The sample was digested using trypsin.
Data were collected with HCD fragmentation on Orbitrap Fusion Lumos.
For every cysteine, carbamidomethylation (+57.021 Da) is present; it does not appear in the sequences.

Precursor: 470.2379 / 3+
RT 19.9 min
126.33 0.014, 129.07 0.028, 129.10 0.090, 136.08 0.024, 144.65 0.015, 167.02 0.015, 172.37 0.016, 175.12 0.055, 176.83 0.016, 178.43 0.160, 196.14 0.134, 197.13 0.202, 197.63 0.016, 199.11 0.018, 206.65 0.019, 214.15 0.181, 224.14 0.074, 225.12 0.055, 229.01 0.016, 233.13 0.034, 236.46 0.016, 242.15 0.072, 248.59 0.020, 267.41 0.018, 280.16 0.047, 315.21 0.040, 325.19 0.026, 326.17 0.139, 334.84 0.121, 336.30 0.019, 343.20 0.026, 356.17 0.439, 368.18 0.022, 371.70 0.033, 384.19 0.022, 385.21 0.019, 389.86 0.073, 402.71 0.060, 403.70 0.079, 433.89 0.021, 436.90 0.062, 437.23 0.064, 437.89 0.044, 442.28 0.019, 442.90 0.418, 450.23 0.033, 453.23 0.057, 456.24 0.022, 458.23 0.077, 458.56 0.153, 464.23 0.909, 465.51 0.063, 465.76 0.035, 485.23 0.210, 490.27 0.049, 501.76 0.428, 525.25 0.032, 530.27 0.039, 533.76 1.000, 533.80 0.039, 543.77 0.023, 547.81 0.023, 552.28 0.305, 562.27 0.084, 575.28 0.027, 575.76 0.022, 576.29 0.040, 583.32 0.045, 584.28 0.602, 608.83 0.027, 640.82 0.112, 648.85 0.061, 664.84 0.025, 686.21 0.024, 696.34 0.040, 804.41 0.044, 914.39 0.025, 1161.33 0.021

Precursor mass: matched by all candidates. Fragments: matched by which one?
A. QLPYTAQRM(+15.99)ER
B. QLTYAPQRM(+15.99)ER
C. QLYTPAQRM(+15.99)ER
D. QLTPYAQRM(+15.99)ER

(D)
Counting the matched b and y ions gives 6 for A, 7 for B, 6 for C and 9 for D.

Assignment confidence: 99%
Peak annotations: 175.12: y1 | 368.18: y5²⁺ | 403.70: y6²⁺ | 485.23: y7²⁺ | 533.76: y8²⁺ | 356.17: y8³⁺ | 584.28: y9²⁺ | 389.86: y9³⁺ | 640.82: y10²⁺ | 242.15: b2 | 343.20: b3 | 371.70: y6-CH4SO²⁺ | 453.23: y7-CH4SO²⁺ | 501.76: y8-CH4SO²⁺ | 525.25: y8-NH3²⁺ | 552.28: y9-CH4SO²⁺ | 575.28: y9-H2O²⁺ | 575.76: y9-NH3²⁺ | 224.14: b2-H2O | 225.12: b2-NH3 | 325.19: b3-H2O | 326.17: b3-NH3 | 214.15: a2 | 464.23: precursor-H2O³⁺ | 199.11: TP internal | 136.08: imm. Y